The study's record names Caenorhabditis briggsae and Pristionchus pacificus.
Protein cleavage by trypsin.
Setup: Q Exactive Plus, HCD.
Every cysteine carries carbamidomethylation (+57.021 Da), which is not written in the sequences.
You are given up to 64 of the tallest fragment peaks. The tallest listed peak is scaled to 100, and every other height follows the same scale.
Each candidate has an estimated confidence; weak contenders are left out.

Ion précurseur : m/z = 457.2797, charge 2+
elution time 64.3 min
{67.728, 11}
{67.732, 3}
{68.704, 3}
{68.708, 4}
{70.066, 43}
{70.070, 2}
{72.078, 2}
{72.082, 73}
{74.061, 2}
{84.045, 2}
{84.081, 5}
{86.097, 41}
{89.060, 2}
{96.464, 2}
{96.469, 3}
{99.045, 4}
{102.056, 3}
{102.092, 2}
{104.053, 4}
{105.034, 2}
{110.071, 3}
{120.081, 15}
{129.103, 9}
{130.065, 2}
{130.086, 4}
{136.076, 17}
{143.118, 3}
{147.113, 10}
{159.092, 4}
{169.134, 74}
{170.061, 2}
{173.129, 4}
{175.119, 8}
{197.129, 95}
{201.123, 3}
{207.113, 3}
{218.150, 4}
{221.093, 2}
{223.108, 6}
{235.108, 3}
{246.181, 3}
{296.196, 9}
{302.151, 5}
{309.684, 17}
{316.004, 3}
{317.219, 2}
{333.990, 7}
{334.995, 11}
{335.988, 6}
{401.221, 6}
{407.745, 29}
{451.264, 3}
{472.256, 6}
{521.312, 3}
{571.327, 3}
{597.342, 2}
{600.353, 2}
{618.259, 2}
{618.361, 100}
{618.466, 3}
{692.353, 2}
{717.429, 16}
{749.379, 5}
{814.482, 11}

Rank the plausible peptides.
VPVPGFVAK
Confidence: 0.99
Runners-up: none

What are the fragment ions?
147.113 [y1], 218.150 [y2], 317.219 [y3], 521.312 [y5], 618.361 [y6], 309.684 [y6^2], 717.429 [y7], 814.482 [y8], 407.745 [y8^2], 197.129 [b2], 296.196 [b3], 597.342 [b6], 129.103 [y1-H2O], 130.086 [y1-NH3], 201.123 [y2-NH3], 169.134 [a2], 302.151 [internal PGF], 401.221 [internal VPGF], 472.256 [internal PGFVA], 70.066 [immonium P], 72.082 [immonium V], 84.081 [immonium K-NH3], 120.081 [immonium F]

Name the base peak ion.
At m/z 618.361: y6, corresponding to the last 6 residues (PGFVAK), charge 1+.

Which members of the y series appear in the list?
y1, y2, y3, y5, y6, y7 and y8.

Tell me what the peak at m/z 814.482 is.
Peak at m/z 814.482, assigned y8: the last 8 residues (PVPGFVAK), charge 1+.